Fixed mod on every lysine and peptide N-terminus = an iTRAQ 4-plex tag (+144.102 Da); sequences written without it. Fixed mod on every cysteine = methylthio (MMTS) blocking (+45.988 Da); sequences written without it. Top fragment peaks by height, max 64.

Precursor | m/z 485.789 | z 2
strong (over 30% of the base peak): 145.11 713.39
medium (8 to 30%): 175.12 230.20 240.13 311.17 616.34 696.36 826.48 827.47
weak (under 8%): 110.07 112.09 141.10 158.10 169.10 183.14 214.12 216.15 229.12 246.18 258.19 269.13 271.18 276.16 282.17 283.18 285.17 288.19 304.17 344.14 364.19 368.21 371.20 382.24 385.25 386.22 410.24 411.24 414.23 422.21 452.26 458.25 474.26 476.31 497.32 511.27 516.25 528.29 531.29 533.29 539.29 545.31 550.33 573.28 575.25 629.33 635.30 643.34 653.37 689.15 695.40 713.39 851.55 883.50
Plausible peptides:
#1 IPAAAVER: 0.99
Modified residues: only the fixed ones; Elemental formula: C40[13C]3H75N12[15N]O12; Calculated mass: 969.5729 Da; Explained intensity: 45%; Bond coverage: 5 of 7; Protein match: Four-carbon acid sugar kinase family protein (DN052_07855, A0A2W1K403); Protein positions: 177-184; Protein's organism: Acidithiobacillus ferrooxidans; Neutral mass: 969.563 Da
Peak identities: R-NH3 immonium 112.09, internal PA 169.10, y1 175.12, y4-NH3++ 229.12, a1 230.20, internal PAA 240.13, b1 258.19, y4 474.26, b4 497.32, y5 545.31, y6 616.34, y7-NH3 696.36, y7 713.39

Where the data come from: organism=Acidithiobacillus ferrooxidans ATCC 53993. Sample conditions: strain: ATCC 53993; material: cells; itraq mix: control (114), adapted to 100 mM CdSO4 (115), 60 min shock in 75 mM CdSO4 (116). The sample was digested using trypsin. Acquisition instrument: TripleTOF 5600.